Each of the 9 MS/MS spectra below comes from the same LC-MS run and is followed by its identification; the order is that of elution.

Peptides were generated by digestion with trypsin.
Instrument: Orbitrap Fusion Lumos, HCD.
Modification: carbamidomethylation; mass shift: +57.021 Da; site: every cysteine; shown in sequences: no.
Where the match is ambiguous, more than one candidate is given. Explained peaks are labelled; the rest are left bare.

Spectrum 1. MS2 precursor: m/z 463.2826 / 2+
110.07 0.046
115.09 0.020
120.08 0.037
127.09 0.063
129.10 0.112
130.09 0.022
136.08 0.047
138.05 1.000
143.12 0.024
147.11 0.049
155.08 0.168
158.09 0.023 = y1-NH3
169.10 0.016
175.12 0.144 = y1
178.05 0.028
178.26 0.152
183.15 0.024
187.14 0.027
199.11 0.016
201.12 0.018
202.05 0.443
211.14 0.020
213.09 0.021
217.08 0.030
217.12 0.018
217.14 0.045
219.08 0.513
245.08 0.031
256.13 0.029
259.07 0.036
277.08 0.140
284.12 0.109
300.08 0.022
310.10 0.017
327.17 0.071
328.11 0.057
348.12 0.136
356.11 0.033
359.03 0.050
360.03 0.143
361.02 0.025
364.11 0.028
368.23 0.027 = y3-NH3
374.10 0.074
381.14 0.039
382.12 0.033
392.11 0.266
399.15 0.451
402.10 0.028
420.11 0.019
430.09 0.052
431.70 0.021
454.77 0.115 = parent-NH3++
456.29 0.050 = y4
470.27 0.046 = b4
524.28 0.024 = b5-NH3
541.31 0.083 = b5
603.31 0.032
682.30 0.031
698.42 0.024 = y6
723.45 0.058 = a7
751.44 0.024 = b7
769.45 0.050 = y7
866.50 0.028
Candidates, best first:
- RAIEAPLR (fairly confident, 90%)
Theoretical neutral mass: 924.5505 Da; Cleavages seen: 5 of 7; Neutral mass: 924.551 Da; Order not fixed by the main ion series: I3-E4, P6-L7

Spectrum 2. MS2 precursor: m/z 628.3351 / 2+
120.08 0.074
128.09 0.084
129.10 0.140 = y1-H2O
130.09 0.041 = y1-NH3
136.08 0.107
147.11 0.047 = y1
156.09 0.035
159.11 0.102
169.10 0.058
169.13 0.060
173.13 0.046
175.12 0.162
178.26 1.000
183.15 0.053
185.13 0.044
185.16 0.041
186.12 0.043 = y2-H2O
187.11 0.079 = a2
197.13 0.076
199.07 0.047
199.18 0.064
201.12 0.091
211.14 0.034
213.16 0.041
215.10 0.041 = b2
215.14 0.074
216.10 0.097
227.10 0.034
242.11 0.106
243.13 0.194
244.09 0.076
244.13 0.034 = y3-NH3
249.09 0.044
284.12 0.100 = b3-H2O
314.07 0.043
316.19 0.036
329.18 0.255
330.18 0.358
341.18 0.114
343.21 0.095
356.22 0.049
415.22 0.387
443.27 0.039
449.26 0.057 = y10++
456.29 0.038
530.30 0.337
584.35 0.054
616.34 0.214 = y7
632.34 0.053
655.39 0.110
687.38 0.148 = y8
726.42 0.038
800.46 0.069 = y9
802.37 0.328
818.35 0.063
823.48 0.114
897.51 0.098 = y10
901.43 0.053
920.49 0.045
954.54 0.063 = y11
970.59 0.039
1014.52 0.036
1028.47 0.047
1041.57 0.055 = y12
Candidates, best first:
- VDSGPLAGANLGGK (confident, 99%)
Theoretical neutral mass: 1254.6568 Da; Cleavages seen: 7 of 13; Neutral mass: 1254.656 Da; Order not fixed by the main ion series: V1-D2, G8-G13

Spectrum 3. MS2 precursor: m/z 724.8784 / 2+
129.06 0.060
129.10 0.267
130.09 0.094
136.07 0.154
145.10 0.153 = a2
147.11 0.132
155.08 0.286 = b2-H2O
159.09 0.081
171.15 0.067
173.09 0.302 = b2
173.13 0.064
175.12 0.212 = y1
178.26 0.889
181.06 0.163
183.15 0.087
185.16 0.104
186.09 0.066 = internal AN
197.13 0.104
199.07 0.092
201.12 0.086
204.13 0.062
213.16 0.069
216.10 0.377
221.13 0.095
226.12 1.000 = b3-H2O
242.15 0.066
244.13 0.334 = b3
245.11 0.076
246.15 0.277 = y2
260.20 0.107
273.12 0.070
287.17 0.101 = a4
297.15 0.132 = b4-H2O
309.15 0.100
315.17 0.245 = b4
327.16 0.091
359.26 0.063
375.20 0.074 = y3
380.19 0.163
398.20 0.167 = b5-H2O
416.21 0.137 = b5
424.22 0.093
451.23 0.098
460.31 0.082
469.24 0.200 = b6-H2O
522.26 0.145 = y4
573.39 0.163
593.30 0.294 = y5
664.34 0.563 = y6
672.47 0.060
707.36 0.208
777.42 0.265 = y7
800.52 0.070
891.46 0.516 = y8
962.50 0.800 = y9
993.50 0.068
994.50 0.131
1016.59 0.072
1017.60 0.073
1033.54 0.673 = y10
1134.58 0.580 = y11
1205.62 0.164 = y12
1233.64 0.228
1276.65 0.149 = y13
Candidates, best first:
- ATAATAANLAAFEAR (confident, 99%)
Theoretical neutral mass: 1447.7419 Da; Cleavages seen: 13 of 14; Neutral mass: 1447.742 Da; Order not fixed by the main ion series: A1-T2

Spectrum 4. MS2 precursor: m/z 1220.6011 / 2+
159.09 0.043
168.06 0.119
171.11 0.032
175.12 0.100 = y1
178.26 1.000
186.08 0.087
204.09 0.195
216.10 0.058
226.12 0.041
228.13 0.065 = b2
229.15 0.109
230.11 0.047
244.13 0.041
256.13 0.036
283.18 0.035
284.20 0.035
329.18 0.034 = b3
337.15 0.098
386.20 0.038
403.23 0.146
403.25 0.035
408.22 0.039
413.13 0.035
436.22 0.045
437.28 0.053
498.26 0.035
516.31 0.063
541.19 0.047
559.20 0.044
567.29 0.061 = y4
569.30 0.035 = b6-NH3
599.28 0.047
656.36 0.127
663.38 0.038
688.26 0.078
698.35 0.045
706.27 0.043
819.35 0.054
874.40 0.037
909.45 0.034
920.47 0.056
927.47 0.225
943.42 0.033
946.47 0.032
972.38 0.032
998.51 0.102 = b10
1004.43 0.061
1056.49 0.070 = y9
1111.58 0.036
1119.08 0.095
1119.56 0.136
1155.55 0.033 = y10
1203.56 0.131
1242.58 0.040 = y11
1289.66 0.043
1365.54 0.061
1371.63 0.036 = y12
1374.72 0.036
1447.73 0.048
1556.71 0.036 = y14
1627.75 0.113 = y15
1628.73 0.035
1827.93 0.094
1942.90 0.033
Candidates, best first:
- LNTVASNIANAESVSSSIDQTYR (fairly confident, 90%)
Theoretical neutral mass: 2439.1878 Da; Cleavages seen: 11 of 22; Neutral mass: 2439.188 Da; Order not fixed by the main ion series: L1-N2, V4-I8, S15-D19, Q20-Y22

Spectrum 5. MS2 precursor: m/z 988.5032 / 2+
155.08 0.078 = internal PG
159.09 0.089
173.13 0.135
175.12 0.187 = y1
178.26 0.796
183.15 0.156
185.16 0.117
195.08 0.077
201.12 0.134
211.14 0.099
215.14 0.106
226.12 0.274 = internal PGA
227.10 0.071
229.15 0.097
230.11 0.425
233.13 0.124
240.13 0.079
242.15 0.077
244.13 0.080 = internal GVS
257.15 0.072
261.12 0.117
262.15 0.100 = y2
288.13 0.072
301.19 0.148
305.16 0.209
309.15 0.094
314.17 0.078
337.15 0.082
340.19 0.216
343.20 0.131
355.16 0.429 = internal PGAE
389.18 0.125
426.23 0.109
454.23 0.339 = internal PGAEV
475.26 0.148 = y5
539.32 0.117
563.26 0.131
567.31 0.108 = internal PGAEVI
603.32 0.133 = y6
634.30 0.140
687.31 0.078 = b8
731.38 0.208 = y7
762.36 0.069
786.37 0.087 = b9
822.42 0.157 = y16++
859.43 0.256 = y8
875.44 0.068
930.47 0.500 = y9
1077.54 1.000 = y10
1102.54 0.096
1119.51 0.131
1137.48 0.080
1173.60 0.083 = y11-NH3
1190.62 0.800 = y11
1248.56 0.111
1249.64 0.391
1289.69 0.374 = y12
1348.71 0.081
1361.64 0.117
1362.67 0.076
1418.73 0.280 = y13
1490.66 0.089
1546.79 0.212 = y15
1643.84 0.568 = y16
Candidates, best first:
- AGGFPGAEVIFAQQQGGVSR (confident, 99%)
Theoretical neutral mass: 1974.9912 Da; Cleavages seen: 13 of 19; Neutral mass: 1974.992 Da; Order not fixed by the main ion series: A1-F4, G6-A7, G16-V18

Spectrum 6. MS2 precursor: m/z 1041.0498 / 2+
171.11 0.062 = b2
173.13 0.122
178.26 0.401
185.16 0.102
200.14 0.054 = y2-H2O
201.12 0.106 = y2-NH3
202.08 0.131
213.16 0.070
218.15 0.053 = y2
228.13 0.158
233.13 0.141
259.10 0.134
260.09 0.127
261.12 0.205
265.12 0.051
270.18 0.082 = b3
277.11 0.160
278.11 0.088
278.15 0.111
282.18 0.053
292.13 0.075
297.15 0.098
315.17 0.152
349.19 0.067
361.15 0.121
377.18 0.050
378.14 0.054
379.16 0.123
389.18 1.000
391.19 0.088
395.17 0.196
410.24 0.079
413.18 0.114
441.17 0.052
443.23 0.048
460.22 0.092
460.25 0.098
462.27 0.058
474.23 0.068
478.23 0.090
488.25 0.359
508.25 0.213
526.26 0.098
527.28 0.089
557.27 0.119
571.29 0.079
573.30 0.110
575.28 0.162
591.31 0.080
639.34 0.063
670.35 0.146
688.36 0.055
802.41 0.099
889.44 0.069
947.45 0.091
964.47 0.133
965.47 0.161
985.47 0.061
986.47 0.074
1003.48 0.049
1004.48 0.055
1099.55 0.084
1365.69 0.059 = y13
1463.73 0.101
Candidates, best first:
- VAVFEGINAGDKDFSSLIAK (fairly confident, 90%)
Theoretical neutral mass: 2080.0841 Da; Cleavages seen: 4 of 19; Neutral mass: 2080.085 Da; Order not fixed by the main ion series: V1-A2, F4-I7, N8-I18, A19-K20

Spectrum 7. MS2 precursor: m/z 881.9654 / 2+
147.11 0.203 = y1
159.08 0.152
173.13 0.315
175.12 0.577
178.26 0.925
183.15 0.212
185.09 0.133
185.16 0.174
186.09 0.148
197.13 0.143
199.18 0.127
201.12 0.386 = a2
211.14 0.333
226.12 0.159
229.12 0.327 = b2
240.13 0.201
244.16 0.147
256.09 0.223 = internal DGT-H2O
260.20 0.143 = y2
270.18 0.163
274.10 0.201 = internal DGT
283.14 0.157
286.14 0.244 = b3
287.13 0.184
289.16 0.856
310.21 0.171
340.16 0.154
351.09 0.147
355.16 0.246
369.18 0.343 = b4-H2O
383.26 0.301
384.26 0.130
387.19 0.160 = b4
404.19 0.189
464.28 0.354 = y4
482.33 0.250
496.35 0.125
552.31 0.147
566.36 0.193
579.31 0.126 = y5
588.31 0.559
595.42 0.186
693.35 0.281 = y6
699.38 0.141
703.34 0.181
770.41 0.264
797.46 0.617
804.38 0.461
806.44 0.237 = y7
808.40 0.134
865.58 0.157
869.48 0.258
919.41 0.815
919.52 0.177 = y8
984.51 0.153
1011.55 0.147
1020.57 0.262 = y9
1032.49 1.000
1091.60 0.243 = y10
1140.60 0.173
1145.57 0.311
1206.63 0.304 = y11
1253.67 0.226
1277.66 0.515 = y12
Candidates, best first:
- LDGTVADATLLNDGFLK (confident, 99%)
Theoretical neutral mass: 1761.9149 Da; Cleavages seen: 14 of 16; Neutral mass: 1761.916 Da; Order not fixed by the main ion series: L1-D2, G14-F15

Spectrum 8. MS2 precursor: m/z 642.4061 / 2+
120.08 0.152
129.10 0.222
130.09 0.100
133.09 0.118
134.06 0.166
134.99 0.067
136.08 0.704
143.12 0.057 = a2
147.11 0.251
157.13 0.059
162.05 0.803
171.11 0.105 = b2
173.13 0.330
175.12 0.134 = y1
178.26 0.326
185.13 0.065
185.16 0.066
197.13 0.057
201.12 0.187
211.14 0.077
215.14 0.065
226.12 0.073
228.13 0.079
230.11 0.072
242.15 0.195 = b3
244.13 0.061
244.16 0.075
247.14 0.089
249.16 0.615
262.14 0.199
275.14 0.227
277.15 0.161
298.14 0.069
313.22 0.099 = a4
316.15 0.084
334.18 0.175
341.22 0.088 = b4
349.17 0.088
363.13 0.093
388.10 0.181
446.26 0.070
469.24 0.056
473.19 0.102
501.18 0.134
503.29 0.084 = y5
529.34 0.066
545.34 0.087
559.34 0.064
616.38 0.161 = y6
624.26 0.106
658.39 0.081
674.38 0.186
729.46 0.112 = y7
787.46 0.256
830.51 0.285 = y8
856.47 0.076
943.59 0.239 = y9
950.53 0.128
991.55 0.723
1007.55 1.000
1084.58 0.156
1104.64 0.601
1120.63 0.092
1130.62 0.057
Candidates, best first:
- LGAVLTIIGTVAR (fairly confident, 90%)
Theoretical neutral mass: 1282.7973 Da; Cleavages seen: 8 of 12; Neutral mass: 1282.798 Da; Order not fixed by the main ion series: L1-G2, G9-A12

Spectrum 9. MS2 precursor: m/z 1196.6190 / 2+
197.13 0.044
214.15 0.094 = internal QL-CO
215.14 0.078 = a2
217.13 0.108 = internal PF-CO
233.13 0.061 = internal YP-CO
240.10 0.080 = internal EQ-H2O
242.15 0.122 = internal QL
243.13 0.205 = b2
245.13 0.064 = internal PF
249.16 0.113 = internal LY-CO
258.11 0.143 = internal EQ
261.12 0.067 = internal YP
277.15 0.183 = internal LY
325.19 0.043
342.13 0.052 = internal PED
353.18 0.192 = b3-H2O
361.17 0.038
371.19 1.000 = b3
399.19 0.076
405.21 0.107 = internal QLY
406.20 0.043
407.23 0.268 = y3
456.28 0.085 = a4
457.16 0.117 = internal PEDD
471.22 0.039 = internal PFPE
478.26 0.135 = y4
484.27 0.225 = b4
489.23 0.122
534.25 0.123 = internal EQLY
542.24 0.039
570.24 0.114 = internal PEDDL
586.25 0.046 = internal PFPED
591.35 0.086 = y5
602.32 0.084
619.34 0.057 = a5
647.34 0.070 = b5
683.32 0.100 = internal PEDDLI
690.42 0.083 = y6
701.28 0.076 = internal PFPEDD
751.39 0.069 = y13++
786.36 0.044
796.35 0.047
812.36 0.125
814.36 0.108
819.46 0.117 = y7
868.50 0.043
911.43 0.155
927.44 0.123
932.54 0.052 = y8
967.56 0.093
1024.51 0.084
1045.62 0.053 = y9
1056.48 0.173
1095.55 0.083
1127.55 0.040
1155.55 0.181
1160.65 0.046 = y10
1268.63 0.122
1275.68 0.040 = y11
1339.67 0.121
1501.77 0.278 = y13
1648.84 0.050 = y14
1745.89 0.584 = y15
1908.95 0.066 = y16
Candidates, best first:
- IEQLYPFPEDDLIEVLAPYK (confident, 99%)
Theoretical neutral mass: 2391.2250 Da; Cleavages seen: 15 of 19; Neutral mass: 2391.223 Da; Order not fixed by the main ion series: I1-E2, P8-E9, P18-K20